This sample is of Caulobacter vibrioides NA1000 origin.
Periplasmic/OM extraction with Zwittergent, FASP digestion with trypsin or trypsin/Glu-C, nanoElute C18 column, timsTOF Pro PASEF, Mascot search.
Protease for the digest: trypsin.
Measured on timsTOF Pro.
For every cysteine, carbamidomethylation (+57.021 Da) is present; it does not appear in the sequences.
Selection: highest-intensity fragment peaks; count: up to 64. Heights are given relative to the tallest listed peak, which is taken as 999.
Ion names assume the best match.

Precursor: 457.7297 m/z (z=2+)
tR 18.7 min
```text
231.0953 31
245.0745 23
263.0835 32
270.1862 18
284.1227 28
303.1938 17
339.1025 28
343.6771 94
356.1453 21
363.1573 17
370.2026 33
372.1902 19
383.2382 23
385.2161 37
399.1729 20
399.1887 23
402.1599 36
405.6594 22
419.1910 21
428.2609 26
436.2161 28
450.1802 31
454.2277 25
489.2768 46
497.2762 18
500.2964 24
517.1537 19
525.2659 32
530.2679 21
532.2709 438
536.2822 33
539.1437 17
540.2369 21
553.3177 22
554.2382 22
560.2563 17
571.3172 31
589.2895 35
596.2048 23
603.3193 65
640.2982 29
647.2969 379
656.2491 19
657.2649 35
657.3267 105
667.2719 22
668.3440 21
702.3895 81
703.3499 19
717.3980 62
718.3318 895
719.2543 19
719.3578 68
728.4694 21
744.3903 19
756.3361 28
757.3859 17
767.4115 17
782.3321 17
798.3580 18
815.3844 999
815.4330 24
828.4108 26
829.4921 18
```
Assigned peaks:
- 815.3844: y7
- 718.3318: y6
- 532.2709: y4
- 647.2969: y5
- 385.2161: internal DLR
- 402.1599: y3-NH3
- 263.0835: y2
- 284.1227: internal PAD
- 245.0745: y2-H2O
- 399.1887: y7-H2O++
- 419.1910: y3
- 798.3580: y7-NH3
- 767.4115: b7
Candidates:
1) VPADLRDE: 0.99
Modifications: none | Explained intensity: 66% | Bond coverage: 7 of 7 | Protein: ATP-dependent protease ATPase subunit HslU (hslU, B8GW06) | Species: Caulobacter vibrioides | Neutral mass: 913.445 Da | Specificity: one end was not made by the enzyme | Residues the ladder does not order: none